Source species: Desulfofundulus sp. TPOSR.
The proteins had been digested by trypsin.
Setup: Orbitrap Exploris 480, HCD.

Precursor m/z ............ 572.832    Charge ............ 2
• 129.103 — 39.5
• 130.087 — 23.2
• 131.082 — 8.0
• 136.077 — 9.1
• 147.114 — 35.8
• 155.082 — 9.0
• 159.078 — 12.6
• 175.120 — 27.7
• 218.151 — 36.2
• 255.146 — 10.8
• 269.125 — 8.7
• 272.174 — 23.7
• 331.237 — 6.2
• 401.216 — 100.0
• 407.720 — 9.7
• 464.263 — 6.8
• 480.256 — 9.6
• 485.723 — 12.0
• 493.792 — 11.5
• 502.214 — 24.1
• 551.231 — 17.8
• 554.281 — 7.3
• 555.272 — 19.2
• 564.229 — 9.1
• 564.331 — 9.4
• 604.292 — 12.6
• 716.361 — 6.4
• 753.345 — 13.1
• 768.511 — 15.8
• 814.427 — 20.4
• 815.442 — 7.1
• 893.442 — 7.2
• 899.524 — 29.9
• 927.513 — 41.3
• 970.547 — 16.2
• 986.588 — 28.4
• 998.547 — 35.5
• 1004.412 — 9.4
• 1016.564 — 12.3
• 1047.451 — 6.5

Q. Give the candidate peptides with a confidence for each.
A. GTSMARPLIAK
Confidence: very strong, 99%

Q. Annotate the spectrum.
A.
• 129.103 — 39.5 y1-18
• 130.087 — 23.2 y1-17
• 131.082 — 8.0 a2
• 136.077 — 9.1 unassigned
• 147.114 — 35.8 y1
• 155.082 — 9.0 unassigned
• 159.078 — 12.6 b2
• 175.120 — 27.7 unassigned
• 218.151 — 36.2 y2
• 255.146 — 10.8 unassigned
• 269.125 — 8.7 unassigned
• 272.174 — 23.7 unassigned
• 331.237 — 6.2 y3
• 401.216 — 100.0 unassigned
• 407.720 — 9.7 b8^2
• 464.263 — 6.8 b9^2
• 480.256 — 9.6 unassigned
• 485.723 — 12.0 unassigned
• 493.792 — 11.5 y9^2
• 502.214 — 24.1 unassigned
• 551.231 — 17.8 unassigned
• 554.281 — 7.3 unassigned
• 555.272 — 19.2 unassigned
• 564.229 — 9.1 unassigned
• 564.331 — 9.4 unassigned
• 604.292 — 12.6 b6
• 716.361 — 6.4 unassigned
• 753.345 — 13.1 unassigned
• 768.511 — 15.8 y7
• 814.427 — 20.4 b8
• 815.442 — 7.1 unassigned
• 893.442 — 7.2 unassigned
• 899.524 — 29.9 a9
• 927.513 — 41.3 b9
• 970.547 — 16.2 unassigned
• 986.588 — 28.4 y9
• 998.547 — 35.5 b10
• 1004.412 — 9.4 unassigned
• 1016.564 — 12.3 unassigned
• 1047.451 — 6.5 unassigned

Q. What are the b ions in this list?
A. b2, b6, b8, b9 and b10.

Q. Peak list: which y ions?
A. y1, y2, y3, y7 and y9.

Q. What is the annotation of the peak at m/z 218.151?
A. The peak at m/z 218.151 is the ion y2, which here means the last 2 residues (AK), charge 1+.